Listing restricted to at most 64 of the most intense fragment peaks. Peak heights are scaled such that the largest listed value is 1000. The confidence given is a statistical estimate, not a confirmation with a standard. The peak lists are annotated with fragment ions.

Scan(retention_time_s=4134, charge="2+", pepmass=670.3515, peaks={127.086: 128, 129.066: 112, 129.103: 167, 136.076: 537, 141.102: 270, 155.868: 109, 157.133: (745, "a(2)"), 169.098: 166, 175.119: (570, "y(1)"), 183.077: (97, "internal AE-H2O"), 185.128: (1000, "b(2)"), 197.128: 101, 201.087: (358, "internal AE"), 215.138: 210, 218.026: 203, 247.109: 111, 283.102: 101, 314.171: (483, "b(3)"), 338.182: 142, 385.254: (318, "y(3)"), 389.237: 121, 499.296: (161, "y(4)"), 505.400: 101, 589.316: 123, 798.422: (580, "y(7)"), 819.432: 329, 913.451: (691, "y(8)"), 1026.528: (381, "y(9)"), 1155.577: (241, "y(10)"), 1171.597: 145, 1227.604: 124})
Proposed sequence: IAEIDQGNNPIR (very strong)
Mods: none | Chemical formula: C56H94N18O20 | Error: -0.5 ppm | Matched intensity: 63% | Backbone bonds with an ion: 7 of 11 | Protein: C2 domain-containing protein (KXV57_006711, A0A9P8NQA9) | Location: 316-327 | Taxon: Aspergillus fumigatus | Stretches of unproven order: I1-A2, Q6-N8, P10-I11

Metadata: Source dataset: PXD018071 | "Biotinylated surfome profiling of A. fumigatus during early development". Taxonomy: Aspergillus fumigatus CEA10. Digestion enzyme: trypsin. Instrument of acquisition: Q Exactive HF.